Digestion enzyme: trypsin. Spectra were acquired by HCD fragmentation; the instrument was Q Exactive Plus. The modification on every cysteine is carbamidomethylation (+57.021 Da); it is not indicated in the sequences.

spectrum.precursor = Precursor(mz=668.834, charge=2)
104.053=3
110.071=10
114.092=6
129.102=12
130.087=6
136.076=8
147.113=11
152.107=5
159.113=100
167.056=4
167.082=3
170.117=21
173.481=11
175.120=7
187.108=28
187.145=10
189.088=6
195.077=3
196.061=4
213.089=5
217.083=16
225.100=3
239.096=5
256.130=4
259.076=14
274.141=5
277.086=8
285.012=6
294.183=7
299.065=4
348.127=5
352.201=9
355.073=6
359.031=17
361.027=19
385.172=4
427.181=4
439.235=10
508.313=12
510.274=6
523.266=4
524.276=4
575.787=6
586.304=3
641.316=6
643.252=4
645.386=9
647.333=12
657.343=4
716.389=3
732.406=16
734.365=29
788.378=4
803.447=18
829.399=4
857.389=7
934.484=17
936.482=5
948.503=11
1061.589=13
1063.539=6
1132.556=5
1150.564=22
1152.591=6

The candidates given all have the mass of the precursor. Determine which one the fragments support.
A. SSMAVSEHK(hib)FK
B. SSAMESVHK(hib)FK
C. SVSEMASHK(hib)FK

C, sequence SVSEMASHK(hib)FK.

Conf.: very likely
Fragment matches: [(147.113, "y1"), (294.183, "y2"), (508.313, "y3"), (732.406, "y5"), (803.447, "y6"), (934.484, "y7"), (1063.539, "y8"), (1150.564, "y9"), (575.787, "y9++"), (187.108, "b2"), (274.141, "b3"), (129.102, "y1-H2O"), (130.087, "y1-NH3"), (523.266, "y8-H2O++"), (1132.556, "y9-H2O"), (256.130, "b3-H2O"), (385.172, "b4-H2O"), (159.113, "a2"), (189.088, "int. SE-CO"), (217.083, "int. SE"), (225.100, "int. SH"), (352.201, "int. HK(hib)"), (586.304, "int. SHK(hib)F"), (104.053, "immonium M"), (110.071, "immonium H")]